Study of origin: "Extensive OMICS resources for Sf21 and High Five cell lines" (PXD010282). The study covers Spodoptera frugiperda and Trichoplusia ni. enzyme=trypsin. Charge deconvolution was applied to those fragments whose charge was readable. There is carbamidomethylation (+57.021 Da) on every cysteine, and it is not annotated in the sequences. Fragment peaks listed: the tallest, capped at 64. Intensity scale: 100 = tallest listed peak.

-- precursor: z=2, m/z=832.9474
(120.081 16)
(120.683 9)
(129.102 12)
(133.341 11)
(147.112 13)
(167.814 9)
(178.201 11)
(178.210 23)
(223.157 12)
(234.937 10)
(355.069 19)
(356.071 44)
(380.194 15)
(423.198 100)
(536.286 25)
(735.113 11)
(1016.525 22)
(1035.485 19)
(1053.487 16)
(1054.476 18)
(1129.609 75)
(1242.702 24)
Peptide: (carb)-ELHILDSDSPVAVVK
Est. probability: 0.35
Not ruled out: none found
Observed mass: 1663.880 Da
Marked peaks: 147.11 -> y1+ +K | 1016.53 -> y10+ | 1129.61 -> y11+ +L | 1242.70 -> y12+ +I | 423.20 -> b3+ +(carb)-ELH | 536.29 -> b4+ +I | 1053.49 -> b9+ | 129.10 -> y1-H2O+ | 1035.49 -> b9-H2O+